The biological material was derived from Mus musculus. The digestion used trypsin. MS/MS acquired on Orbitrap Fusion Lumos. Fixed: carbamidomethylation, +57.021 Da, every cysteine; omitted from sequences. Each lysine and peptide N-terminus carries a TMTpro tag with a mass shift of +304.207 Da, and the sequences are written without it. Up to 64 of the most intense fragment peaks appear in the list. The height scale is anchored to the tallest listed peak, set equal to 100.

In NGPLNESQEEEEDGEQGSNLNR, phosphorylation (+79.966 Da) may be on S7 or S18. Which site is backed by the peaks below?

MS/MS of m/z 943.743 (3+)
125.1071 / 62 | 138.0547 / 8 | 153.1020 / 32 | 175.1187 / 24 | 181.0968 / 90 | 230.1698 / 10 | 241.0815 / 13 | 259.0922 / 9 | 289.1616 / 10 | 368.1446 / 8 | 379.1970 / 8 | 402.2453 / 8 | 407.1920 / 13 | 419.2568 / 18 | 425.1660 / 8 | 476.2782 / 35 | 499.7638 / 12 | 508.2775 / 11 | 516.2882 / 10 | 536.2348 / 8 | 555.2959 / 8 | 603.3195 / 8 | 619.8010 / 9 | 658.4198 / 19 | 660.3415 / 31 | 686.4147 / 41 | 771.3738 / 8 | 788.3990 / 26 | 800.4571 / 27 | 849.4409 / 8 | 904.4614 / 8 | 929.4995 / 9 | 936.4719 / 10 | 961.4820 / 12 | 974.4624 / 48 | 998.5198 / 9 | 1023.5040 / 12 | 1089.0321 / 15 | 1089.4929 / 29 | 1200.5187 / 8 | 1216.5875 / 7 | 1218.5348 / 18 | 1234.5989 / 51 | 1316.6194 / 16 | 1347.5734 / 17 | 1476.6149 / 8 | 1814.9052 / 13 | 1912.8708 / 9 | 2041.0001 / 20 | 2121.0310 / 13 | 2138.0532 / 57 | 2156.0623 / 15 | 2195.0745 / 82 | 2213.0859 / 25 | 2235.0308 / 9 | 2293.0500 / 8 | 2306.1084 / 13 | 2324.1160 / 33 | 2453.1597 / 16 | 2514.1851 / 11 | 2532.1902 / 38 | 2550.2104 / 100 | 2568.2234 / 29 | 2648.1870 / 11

The residue carrying it is S7: NGPLNES[Phospho]QEEEEDGEQGSNLNR. Agreement with y6 at 660.3415, y9 at 974.4624 and y10 at 1089.4929 is found for S7 but not for S18.

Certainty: near certain, 99%
Identified fragments: 175.1187 y1; 289.1616 y2; 402.2453 y3; 419.2568 b1; 476.2782 b2; 516.2882 y4; 603.3195 y5; 658.4198 a4; 660.3415 y6; 686.4147 b4; 771.3738 y7-NH3; 788.3990 y7; 800.4571 b5; 929.4995 b6; 974.4624 y9; 998.5198 b7-H3PO4; 1089.4929 y10; 1200.5187 y11-H2O; 1218.5348 y11; 1347.5734 y12; 1476.6149 y13